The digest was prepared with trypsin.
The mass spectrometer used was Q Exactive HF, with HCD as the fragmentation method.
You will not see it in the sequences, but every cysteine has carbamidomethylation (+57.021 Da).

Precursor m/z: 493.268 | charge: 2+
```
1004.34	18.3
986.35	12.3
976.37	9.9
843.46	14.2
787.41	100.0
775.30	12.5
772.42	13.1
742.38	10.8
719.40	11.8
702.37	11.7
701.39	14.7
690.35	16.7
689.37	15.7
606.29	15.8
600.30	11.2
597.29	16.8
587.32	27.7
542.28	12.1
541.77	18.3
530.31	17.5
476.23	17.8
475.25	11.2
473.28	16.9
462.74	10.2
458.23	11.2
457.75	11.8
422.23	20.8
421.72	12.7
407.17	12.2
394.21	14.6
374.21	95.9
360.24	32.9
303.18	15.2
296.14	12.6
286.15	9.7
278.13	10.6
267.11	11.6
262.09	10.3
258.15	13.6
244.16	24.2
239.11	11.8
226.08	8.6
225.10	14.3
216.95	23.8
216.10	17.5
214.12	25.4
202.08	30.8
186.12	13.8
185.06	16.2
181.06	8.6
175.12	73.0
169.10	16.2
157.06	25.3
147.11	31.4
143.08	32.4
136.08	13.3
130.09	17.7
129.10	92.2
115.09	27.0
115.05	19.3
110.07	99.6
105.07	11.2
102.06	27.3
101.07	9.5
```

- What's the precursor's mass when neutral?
  With 1.00728 as the proton mass, (m/z − 1.00728) × 2 = 984.521 Da.

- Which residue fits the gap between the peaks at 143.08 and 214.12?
  It works out to 71.04, which fits alanine (A) (residue mass 71.04).

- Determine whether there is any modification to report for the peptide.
  Modifications to report: none.

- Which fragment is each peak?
  147.11  y1
244.16  y2
701.39  y6
772.42  y7
843.46  y8
422.23  y8++
457.75  y9++
143.08  b2
214.12  b3
742.38  b8
129.10  y1-H2O
130.09  y1-NH3
115.09  a2
186.12  a3
102.06  Imm-E

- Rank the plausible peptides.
  AAAAKEEAPK
Confidence in the match: confident

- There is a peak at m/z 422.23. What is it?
  Identity of m/z 422.23: y8++ - the last 8 residues (AAKEEAPK), charge 2+.

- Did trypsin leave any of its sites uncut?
  Yes, 1; the enzyme did not cut after K5.

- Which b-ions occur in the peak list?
  b2, b3 and b8.